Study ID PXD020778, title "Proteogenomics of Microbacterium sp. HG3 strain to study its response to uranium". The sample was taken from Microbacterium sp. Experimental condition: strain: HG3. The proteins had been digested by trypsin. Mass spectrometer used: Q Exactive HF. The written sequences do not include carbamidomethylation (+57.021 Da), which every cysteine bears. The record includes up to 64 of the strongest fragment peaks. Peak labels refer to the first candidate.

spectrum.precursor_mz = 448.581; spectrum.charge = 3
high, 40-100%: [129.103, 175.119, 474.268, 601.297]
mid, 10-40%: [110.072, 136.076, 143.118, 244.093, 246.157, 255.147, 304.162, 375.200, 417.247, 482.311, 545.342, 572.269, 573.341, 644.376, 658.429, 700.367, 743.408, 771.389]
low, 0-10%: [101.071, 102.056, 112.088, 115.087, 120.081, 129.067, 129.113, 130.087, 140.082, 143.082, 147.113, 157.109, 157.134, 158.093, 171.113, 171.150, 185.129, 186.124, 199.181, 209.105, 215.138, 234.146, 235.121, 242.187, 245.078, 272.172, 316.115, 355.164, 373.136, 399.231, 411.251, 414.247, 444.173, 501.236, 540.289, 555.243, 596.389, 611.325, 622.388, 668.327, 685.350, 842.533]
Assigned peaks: imm. E (102.056); imm. R-NH3 (112.088); a1 (129.113); internal VA-CO (143.118); y1-H2O (157.109); y1-NH3 (158.093); internal VA (171.113); y1 (175.119); b4-NH3^2+ (235.121); y2 (246.157); y3 (375.200); b3 (399.231); y4 (474.268); y5 (573.341); b5 (601.297); y6 (644.376); b6 (700.367)
Rank 1: RLESDVAVVEAR
Assignment confidence: almost certain
Elemental formula: C56H98N18O20
Share of listed intensity explained: 46%
Backbone bonds with an ion: 8 of 11
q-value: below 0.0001
Measured neutral mass: 1342.721 Da
Order not shown by the fragments: R1-E3, S4-D5
Further peaks fit a co-eluting peptide: KGADEAILKLER/3 at m/z 448.26, with b2 (186.124); y2 (304.162); y3 (417.247); y4 (545.342); b6 (572.269); y5 (658.429); b7 (685.350)